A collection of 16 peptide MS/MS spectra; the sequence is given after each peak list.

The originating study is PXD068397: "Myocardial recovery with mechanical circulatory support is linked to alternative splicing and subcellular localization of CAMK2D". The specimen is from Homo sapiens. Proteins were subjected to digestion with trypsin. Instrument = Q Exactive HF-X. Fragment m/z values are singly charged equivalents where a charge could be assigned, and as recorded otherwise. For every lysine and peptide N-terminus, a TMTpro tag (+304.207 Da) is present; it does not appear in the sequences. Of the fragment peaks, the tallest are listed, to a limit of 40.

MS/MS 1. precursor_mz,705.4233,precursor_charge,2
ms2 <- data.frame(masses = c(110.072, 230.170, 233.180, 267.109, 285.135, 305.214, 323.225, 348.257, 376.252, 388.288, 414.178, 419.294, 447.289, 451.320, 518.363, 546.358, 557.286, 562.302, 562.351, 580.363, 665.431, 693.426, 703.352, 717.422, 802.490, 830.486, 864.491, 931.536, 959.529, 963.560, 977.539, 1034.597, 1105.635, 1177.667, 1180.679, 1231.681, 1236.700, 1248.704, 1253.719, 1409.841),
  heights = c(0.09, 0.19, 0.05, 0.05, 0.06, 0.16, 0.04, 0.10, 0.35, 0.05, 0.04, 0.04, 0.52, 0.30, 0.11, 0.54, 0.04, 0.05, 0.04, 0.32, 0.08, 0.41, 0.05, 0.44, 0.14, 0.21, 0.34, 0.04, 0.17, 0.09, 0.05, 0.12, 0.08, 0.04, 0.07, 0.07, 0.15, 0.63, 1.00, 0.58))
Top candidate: AAVFHEK (0.99)
Peak labels: 110.072 [Imm-H]; 267.109 [int. HE]; 285.135 [int. FH]; 305.214 [tag ion]; 348.257 [a1]; 376.252 [b1]; 414.178 [int. FHE]; 419.294 [a2]; 447.289 [b2]; 451.320 [y1]; 518.363 [a3]; 546.358 [b3]; 562.351 [y2-H2O]; 580.363 [y2]; 665.431 [a4]; 693.426 [b4]; 717.422 [y3]; 802.490 [a5]; 830.486 [b5]; 864.491 [y4]; 931.536 [a6]; 959.529 [b6]; 963.560 [y5]; 1034.597 [y6]; 1409.841 [precursor]

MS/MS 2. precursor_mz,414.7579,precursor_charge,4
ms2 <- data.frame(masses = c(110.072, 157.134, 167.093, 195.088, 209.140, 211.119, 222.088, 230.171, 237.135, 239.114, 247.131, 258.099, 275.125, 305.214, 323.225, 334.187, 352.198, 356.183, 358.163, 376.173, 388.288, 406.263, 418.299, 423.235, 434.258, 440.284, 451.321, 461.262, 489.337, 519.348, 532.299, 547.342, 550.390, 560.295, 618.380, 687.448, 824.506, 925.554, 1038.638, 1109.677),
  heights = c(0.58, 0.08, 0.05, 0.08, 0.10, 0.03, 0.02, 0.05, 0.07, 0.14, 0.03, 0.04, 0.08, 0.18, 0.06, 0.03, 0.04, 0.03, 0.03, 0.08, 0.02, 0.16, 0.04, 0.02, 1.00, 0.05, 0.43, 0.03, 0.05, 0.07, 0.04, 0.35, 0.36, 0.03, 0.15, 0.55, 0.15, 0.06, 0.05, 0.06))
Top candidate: EIAITHHVK (0.99)
Peak labels: 110.072 [Imm-H]; 209.140 [int. HV-CO]; 211.119 [int. TH-CO]; 237.135 [int. HV]; 239.114 [int. TH]; 247.131 [int. HH-CO]; 275.125 [int. HH]; 305.214 [tag ion]; 334.187 [int. ITH-H2O]; 352.198 [int. ITH]; 358.163 [int. THH-H2O]; 376.173 [int. THH]; 406.263 [a1]; 423.235 [int. AITH]; 434.258 [b1]; 451.321 [y1]; 519.348 [a2]; 547.342 [b2]; 550.390 [y2]; 618.380 [b3]; 687.448 [y3]; 824.506 [y4]; 925.554 [y5]; 1038.638 [y6]; 1109.677 [y7]

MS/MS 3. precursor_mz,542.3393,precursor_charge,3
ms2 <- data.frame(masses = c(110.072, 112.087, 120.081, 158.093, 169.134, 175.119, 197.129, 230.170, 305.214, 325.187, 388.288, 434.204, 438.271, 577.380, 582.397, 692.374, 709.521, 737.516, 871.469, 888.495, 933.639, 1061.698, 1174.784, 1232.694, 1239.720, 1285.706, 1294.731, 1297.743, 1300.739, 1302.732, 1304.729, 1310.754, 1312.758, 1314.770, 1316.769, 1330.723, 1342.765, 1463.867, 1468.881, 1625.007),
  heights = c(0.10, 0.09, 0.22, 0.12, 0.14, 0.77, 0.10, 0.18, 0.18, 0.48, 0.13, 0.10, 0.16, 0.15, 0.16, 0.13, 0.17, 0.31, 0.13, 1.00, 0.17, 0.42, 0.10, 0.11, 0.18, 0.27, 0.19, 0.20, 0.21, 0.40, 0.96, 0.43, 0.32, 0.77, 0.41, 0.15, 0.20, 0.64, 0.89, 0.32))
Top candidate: KPVQIFER (0.99)
Peak labels: 112.087 [Imm-R-NH3]; 120.081 [Imm-F]; 158.093 [y1-NH3]; 175.119 [y1]; 305.214 [tag ion]; 325.187 [int. PVQ]; 434.204 [y3-NH3]; 438.271 [int. PVQI]; 692.374 [y5]; 709.521 [a1]; 737.516 [b1]; 871.469 [y7-NH3]; 888.495 [y7]; 933.639 [b3]; 1061.698 [b4]; 1174.784 [b5]; 1625.007 [precursor]

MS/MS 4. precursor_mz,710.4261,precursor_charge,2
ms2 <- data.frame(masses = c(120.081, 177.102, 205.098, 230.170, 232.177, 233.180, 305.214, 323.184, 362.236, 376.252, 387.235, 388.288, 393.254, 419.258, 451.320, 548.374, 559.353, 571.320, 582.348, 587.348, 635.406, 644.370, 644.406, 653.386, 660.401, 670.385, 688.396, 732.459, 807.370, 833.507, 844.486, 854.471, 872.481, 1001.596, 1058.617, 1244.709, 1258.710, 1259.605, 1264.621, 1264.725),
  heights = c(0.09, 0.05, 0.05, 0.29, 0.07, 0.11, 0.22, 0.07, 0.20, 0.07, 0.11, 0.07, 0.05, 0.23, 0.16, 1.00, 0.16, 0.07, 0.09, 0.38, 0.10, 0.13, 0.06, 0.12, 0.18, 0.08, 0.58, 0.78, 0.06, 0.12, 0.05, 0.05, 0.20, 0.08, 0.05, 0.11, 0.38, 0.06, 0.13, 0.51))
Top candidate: GGPATPSPK (0.99)
Peak labels: 305.214 [tag ion]; 362.236 [b1]; 419.258 [b2]; 451.320 [y1]; 548.374 [y2]; 559.353 [a4]; 587.348 [b4]; 635.406 [y3]; 660.401 [a5]; 670.385 [b5-H2O]; 688.396 [b5]; 732.459 [y4]; 833.507 [y5]; 844.486 [a7]; 854.471 [b7-H2O]; 872.481 [b7]; 1001.596 [y7]; 1058.617 [y8]

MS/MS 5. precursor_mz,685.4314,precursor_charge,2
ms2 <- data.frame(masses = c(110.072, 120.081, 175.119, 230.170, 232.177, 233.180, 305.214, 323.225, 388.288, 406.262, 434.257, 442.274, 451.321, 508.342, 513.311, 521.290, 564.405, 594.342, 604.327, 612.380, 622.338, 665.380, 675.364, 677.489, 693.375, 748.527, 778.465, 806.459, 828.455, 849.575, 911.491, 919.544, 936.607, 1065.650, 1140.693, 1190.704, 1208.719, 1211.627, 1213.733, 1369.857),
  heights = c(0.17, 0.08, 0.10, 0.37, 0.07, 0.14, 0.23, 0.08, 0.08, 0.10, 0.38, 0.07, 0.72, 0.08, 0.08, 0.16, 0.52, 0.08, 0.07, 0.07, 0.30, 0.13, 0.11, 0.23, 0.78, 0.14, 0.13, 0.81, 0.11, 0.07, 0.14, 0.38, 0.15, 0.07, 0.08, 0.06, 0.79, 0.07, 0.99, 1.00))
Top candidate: ESTAIIK (0.99)
Peak labels: 305.214 [tag ion]; 406.262 [a1]; 434.257 [b1]; 451.321 [y1]; 521.290 [b2]; 564.405 [y2]; 594.342 [a3]; 604.327 [b3-H2O]; 622.338 [b3]; 665.380 [a4]; 675.364 [b4-H2O]; 677.489 [y3]; 693.375 [b4]; 748.527 [y4]; 778.465 [a5]; 806.459 [b5]; 849.575 [y5]; 919.544 [b6]; 936.607 [y6]; 1369.857 [precursor]

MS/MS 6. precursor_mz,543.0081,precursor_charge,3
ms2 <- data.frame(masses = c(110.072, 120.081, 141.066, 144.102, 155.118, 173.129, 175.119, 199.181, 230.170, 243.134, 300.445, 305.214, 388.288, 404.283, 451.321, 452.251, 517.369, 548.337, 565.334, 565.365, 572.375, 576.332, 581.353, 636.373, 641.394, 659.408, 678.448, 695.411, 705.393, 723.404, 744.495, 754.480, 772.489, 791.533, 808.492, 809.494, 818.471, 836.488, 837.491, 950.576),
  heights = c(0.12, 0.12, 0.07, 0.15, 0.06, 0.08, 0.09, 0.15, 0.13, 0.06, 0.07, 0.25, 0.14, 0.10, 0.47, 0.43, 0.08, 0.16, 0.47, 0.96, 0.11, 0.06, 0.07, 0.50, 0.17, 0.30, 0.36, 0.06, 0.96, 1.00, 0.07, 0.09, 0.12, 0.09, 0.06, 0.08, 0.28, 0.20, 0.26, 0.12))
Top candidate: M(+15.99)LASILINK (0.99)
Peak labels: 305.214 [tag ion]; 451.321 [y1]; 452.251 [b1]; 548.337 [y2-NH3]; 565.334 [b2]; 565.365 [y2]; 572.375 [b3-CH4SO]; 636.373 [b3]; 659.408 [b4-CH4SO]; 678.448 [y3]; 695.411 [a4]; 705.393 [b4-H2O]; 723.404 [b4]; 772.489 [b5-CH4SO]; 791.533 [y4]; 808.492 [a5]; 818.471 [b5-H2O]; 836.488 [b5]

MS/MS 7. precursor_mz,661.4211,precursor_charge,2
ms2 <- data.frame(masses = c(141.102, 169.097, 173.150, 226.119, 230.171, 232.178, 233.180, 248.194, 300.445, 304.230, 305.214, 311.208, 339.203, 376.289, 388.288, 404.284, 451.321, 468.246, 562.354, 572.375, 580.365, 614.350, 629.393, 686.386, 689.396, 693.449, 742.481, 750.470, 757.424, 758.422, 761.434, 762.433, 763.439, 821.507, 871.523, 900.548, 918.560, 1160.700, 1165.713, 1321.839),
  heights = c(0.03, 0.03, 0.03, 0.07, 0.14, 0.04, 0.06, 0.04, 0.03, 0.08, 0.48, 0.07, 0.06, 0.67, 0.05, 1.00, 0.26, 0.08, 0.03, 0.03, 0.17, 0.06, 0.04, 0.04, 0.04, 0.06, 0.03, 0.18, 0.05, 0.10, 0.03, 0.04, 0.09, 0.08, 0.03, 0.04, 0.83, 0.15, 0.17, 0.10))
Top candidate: VPAGLEK (0.99)
Peak labels: 141.102 [int. PA-CO]; 169.097 [int. PA]; 226.119 [int. PAG]; 305.214 [tag ion]; 339.203 [int. PAGL]; 376.289 [a1]; 404.284 [b1]; 451.321 [y1]; 468.246 [int. PAGLE]; 562.354 [y2-H2O]; 572.375 [b3]; 580.365 [y2]; 629.393 [b4]; 693.449 [y3]; 742.481 [b5]; 750.470 [y4]; 821.507 [y5]; 871.523 [b6]; 900.548 [y6-H2O]; 918.560 [y6]; 1321.839 [precursor]

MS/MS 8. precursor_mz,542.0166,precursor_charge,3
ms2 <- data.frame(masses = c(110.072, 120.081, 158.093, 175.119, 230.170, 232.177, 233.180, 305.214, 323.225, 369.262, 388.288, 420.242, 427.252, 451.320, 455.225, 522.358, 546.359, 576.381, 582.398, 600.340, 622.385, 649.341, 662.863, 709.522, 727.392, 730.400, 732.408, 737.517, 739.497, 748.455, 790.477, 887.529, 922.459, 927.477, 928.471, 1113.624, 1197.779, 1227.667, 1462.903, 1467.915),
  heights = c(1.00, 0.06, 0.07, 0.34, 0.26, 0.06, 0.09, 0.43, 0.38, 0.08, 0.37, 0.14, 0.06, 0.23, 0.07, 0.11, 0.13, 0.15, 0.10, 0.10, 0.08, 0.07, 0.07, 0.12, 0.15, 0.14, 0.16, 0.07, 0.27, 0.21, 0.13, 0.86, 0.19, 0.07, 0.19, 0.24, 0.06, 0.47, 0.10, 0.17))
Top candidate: KPPAGNK (0.95)
Peak labels: 305.214 [tag ion]; 369.262 [b1++]; 451.320 [y1]; 622.385 [y3]; 709.522 [a1]; 737.517 [b1]; 790.477 [y5]; 887.529 [y6]

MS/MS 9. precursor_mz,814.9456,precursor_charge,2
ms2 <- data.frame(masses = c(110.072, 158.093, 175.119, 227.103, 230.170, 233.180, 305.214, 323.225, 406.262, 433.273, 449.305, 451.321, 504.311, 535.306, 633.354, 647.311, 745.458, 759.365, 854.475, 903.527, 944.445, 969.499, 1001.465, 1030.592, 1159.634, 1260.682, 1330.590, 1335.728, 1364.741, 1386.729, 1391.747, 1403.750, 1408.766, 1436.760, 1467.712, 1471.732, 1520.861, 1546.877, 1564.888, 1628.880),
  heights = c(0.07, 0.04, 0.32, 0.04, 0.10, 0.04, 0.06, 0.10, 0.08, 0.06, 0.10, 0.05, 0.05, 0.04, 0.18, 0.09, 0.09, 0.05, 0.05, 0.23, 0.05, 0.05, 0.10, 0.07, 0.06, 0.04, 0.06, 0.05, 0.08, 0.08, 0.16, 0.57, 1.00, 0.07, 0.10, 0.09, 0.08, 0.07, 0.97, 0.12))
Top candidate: TETM(+15.99)TVSSLAIR (0.90)
Peak labels: 158.093 [y1-NH3]; 175.119 [y1]; 305.214 [tag ion]; 406.262 [b1]; 535.306 [b2]; 745.458 [y7]; 1030.592 [y10-CH4SO]; 1159.634 [y11-CH4SO]; 1436.760 [b11-H2O]; 1628.880 [precursor]

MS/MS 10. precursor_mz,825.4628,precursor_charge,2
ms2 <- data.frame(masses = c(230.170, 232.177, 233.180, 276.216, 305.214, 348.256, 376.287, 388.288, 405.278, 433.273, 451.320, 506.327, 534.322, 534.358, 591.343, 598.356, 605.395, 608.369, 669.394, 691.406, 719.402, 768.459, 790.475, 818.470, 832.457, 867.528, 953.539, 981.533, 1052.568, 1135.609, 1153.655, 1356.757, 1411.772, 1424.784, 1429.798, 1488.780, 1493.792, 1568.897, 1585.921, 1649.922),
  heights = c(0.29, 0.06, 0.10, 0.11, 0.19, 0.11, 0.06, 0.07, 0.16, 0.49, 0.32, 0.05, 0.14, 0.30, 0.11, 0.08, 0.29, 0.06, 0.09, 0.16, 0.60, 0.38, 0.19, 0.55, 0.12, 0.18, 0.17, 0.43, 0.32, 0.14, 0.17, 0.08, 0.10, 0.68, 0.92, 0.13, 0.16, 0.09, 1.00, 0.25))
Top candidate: QTGQVYAM(+15.99)K (0.99)
Peak labels: 305.214 [tag ion]; 405.278 [a1]; 433.273 [b1]; 451.320 [y1]; 506.327 [a2]; 534.322 [b2]; 534.358 [y2-CH4SO]; 591.343 [b3]; 598.356 [y2]; 605.395 [y3-CH4SO]; 669.394 [y3]; 691.406 [a4]; 719.402 [b4]; 768.459 [y4-CH4SO]; 790.475 [a5]; 818.470 [b5]; 832.457 [y4]; 867.528 [y5-CH4SO]; 953.539 [a6]; 981.533 [b6]; 1052.568 [b7]; 1135.609 [b8-CH4SO]; 1153.655 [y8-CH4SO]; 1649.922 [precursor]

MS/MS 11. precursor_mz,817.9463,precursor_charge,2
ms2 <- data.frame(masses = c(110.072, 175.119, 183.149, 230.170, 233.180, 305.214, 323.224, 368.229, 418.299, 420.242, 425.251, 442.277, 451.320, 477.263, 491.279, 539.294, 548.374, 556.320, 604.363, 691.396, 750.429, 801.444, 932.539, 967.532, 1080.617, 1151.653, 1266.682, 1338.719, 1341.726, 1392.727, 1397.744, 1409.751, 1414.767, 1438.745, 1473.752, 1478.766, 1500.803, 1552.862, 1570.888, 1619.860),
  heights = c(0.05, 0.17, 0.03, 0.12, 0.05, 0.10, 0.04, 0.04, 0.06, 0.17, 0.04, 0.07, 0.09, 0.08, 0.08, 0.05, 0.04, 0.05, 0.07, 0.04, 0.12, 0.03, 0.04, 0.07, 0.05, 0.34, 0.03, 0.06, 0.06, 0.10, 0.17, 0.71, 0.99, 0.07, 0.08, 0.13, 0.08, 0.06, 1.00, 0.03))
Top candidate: DALSQLM(+15.99)NGPIR (0.90)
Peak labels: 175.119 [y1]; 305.214 [tag ion]; 368.229 [y3-NH3]; 420.242 [b1]; 425.251 [y4-NH3]; 442.277 [y4]; 491.279 [b2]; 539.294 [y5-NH3]; 556.320 [y5]; 604.363 [b3]; 691.396 [b4]; 801.444 [b5-H2O]; 932.539 [b6]; 967.532 [y9-CH4SO]; 1080.617 [y10-CH4SO]; 1151.653 [y11-CH4SO]

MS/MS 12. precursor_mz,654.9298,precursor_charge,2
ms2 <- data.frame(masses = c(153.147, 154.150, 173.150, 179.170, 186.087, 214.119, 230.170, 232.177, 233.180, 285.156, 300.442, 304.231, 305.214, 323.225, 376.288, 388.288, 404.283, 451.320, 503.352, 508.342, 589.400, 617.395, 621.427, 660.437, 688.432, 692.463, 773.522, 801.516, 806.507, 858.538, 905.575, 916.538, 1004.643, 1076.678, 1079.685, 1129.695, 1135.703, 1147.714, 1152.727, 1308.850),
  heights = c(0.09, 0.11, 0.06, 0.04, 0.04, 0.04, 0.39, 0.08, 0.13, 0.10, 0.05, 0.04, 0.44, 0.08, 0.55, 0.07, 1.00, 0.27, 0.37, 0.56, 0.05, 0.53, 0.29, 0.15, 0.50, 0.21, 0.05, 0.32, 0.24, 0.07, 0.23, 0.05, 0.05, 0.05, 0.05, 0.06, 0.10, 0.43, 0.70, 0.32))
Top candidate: VVNALGK (0.99)
Peak labels: 186.087 [int. NA]; 214.119 [int. VN]; 285.156 [int. VNA]; 305.214 [tag ion]; 376.288 [a1]; 404.283 [b1]; 451.320 [y1]; 503.352 [b2]; 508.342 [y2]; 589.400 [a3]; 617.395 [b3]; 621.427 [y3]; 660.437 [a4]; 688.432 [b4]; 692.463 [y4]; 773.522 [a5]; 801.516 [b5]; 806.507 [y5]; 858.538 [b6]; 905.575 [y6]; 1308.850 [precursor]

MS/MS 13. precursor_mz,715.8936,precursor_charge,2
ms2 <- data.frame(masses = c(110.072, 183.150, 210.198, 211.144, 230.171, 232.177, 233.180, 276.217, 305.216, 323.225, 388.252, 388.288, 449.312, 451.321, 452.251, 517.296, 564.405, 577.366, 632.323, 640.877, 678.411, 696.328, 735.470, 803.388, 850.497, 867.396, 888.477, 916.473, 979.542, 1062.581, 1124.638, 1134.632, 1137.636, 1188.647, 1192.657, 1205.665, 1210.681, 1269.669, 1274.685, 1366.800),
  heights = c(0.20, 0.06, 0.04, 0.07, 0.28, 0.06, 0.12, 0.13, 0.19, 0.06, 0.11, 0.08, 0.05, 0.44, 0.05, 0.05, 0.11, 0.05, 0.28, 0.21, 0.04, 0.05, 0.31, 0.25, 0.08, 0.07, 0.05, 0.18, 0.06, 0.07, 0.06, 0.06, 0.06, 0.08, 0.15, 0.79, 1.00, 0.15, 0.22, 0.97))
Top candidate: M(+15.99)EDGNIK (0.99)
Peak labels: 305.216 [tag ion]; 451.321 [y1]; 452.251 [b1]; 517.296 [b2-CH4SO]; 564.405 [y2]; 632.323 [b3-CH4SO]; 696.328 [b3]; 735.470 [y4]; 803.388 [b5-CH4SO]; 850.497 [y5]; 916.473 [b6-CH4SO]; 979.542 [y6]

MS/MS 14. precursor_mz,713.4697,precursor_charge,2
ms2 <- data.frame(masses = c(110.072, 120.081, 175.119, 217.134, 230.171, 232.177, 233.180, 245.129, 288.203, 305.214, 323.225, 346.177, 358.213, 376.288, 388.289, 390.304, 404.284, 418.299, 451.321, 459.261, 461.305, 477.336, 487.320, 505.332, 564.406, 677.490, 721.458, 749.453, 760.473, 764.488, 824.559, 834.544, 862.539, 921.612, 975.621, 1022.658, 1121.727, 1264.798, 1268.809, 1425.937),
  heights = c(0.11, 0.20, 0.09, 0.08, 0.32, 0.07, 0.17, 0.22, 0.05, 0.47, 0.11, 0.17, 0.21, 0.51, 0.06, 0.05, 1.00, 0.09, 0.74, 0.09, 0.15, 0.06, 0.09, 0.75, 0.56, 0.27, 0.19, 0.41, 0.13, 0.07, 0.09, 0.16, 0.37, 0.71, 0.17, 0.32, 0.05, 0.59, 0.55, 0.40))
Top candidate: VTPFILK (0.99)
Peak labels: 120.081 [Imm-F]; 217.134 [int. PF-CO]; 245.129 [int. PF]; 305.214 [tag ion]; 346.177 [int. TPF]; 358.213 [int. PFI]; 376.288 [a1]; 404.284 [b1]; 451.321 [y1]; 459.261 [int. TPFI]; 461.305 [y5++]; 477.336 [a2]; 487.320 [b2-H2O]; 505.332 [b2]; 564.406 [y2]; 677.490 [y3]; 721.458 [a4]; 749.453 [b4]; 824.559 [y4]; 834.544 [a5]; 862.539 [b5]; 921.612 [y5]; 975.621 [b6]; 1022.658 [y6]; 1425.937 [precursor]

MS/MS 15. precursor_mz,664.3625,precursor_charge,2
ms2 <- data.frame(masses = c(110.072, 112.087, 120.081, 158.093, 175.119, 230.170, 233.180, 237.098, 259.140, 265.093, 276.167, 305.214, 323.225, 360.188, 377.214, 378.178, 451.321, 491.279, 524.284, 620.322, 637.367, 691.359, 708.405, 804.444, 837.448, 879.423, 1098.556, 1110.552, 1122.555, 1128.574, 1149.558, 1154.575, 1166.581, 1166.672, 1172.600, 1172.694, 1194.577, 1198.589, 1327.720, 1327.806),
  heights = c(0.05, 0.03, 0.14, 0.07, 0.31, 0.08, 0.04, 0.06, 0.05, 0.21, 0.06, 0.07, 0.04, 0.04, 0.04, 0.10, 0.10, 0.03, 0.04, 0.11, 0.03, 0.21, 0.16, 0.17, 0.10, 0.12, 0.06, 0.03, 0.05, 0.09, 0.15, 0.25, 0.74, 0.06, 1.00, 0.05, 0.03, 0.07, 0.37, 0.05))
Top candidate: GEEALFTTR (0.99)
Peak labels: 112.087 [Imm-R-NH3]; 120.081 [Imm-F]; 158.093 [y1-NH3]; 175.119 [y1]; 259.140 [y2-NH3]; 276.167 [y2]; 305.214 [tag ion]; 360.188 [y3-NH3]; 377.214 [y3]; 491.279 [b2]; 524.284 [y4]; 620.322 [b3]; 637.367 [y5]; 691.359 [b4]; 708.405 [y6]; 804.444 [b5]; 837.448 [y7]; 1327.720 [precursor]

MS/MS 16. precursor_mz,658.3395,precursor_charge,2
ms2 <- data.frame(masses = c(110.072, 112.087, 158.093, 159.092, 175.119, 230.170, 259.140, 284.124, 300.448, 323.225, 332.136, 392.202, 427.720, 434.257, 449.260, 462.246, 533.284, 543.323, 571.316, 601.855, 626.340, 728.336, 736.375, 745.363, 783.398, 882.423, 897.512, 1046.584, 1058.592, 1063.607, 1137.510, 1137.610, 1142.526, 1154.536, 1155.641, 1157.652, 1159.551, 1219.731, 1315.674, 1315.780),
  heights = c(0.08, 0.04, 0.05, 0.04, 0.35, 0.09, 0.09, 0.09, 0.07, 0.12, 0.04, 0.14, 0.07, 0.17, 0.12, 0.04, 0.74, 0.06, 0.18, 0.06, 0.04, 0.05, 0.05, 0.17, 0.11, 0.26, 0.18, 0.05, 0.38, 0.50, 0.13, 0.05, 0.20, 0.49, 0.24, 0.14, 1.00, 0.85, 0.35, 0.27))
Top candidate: EHPDAWTR (0.98)
Peak labels: 110.072 [Imm-H]; 112.087 [Imm-R-NH3]; 158.093 [y1-NH3]; 159.092 [Imm-W]; 175.119 [y1]; 259.140 [y2-NH3]; 284.124 [int. PDA]; 392.202 [b4++]; 427.720 [b5++]; 434.257 [b1]; 462.246 [y3]; 533.284 [y4]; 543.323 [a2]; 571.316 [b2]; 728.336 [y6-NH3]; 745.363 [y6]; 783.398 [b4]; 882.423 [y7]; 1315.674 [precursor]